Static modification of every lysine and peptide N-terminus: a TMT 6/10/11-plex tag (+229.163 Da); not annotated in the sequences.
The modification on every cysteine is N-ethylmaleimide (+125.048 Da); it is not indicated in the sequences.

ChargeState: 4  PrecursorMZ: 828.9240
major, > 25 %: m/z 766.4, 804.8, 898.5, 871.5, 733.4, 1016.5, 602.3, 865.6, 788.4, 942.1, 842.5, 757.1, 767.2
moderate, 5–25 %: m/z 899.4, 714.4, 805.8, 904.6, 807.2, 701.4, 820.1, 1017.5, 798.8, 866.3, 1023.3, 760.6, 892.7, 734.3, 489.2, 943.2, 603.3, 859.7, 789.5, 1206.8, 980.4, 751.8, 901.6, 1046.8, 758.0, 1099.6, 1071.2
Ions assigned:
y4: 489.2
y5: 602.3
y5 13C: 603.3
y6: 701.4
b15^3: 733.4
b16^3: 766.4
y7: 788.4
y7 13C: 789.5
b17^3: 804.8
b18^3: 842.5
b19^3: 871.5
y8: 901.6
b20^3: 904.6
b21^3: 942.1
y9: 1016.5
y9 13C: 1017.5
b23^3: 1023.3
b14^2: 1071.2
b15^2: 1099.6
b17^2: 1206.8
Top candidate: QWCKPHYQNSGGGNGVDLSVLNEAR 0.90
Mods: only the fixed ones
Calculated monoisotopic mass: 3311.6511 Da
Explained intensity: 60%
Backbone bonds with an ion: 9 of 24
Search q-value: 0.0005
Neutral mass: 3311.667 Da
Residues whose order the peaks leave open: Q1-N14, N22-E23, A24-R25

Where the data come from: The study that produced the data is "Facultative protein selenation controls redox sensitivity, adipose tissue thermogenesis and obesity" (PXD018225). Species: Mus musculus. enzyme=trypsin. Acquisition details: instrument LTQ Orbitrap Velos, fragmentation CID. Low-resolution MS/MS; allow 0.5 m/z on fragment masses.